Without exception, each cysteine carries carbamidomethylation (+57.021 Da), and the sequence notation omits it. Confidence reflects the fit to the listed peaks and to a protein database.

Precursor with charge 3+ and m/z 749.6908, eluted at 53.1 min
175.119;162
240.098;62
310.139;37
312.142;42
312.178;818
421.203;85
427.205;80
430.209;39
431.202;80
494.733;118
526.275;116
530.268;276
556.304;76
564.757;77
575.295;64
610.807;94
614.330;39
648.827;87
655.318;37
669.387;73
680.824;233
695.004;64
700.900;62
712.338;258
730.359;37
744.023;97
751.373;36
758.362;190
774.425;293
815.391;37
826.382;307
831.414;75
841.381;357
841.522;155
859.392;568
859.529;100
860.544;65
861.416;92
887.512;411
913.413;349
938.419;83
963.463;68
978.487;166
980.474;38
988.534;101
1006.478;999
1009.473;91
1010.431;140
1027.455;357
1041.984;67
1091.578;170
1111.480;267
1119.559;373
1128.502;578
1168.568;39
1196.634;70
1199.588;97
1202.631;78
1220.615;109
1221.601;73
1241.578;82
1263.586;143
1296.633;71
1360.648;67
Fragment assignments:
175.119,y1+
312.178,y2+
421.203,b8-H2O++
427.205,y3+
430.209,b8++
431.202,b4+
494.733,b9-H2O++
526.275,y4+
530.268,b5+
564.757,y10++
610.807,b11++
655.318,y5+
712.338,y6+
744.023,prec-NH3+++
758.362,b7+
826.382,y7+
913.413,y8+
978.487,a9+
1006.478,b9+
1010.431,y9-NH3+
1027.455,y9+
1111.480,y10-NH3+
1119.559,b10+
1128.502,y10+
1220.615,b11+
1241.578,y11+
Sequence: [Carbamyl]-SGSRVPMTFITNSNGEVDHR (prob. 0.99)
Theoretical neutral mass: 2246.0498 Da
Precursor mass error: +0.3 ppm
Bond coverage: 15 of 19
From protein: Zinc finger protein 281 (ZNF281, Q9Y2X9)
Taxon: Homo sapiens
Precursor neutral mass: 2246.051 Da

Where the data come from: The biological material was derived from Homo sapiens. Sample details: strain: U2OS; treatment: hydroxyurea; time: 24 h; extract: His10-SUMO-2 conjugate purification (denaturing). The protein sample was treated with trypsin for digestion. Frag. method: HCD.